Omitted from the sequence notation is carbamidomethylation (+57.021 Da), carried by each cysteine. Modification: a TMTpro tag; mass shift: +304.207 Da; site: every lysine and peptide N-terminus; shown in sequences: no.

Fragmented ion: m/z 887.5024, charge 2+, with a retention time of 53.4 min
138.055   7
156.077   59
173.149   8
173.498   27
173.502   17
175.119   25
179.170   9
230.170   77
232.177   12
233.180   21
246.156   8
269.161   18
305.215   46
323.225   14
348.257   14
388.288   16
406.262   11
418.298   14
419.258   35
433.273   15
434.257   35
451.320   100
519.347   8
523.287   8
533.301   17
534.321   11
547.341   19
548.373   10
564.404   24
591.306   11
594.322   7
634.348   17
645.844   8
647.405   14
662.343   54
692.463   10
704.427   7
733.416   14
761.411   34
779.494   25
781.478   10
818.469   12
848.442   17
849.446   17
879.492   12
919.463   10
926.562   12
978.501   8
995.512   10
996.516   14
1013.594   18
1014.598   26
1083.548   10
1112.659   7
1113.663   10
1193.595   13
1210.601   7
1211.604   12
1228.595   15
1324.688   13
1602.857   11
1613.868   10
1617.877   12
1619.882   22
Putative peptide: NNEVSFSQIK
ID confidence: 99%
Lower-ranked matches: none in contention
Mods: only the fixed ones | Chemical formula: C66[13C]14H130N16[15N]4O24 | Monoisotopic mass: 1772.9918 Da | Error: -0.9 ppm | Matched intensity: 39% | Precursor neutral mass: 1772.990 Da | Order not fixed by the main ion series: none
Labelled peaks: 451.320 y1 | 564.404 y2 | 692.463 y3 | 779.494 y4 | 926.562 y5 | 1013.594 y6 | 1112.659 y7 | 419.258 b1 | 533.301 b2 | 662.343 b3 | 761.411 b4 | 848.442 b5 | 995.512 b6 | 1210.601 b8 | 634.348 a3 | 733.416 a4 | 305.215 intact tag | 849.446 b5 isotope

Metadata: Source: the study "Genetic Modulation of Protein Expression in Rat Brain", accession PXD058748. Organism(s): Rattus norvegicus. Conditions of this sample: material: whole brain. Digestion: trypsin. Fragmentation: HCD; instrument: Orbitrap Fusion.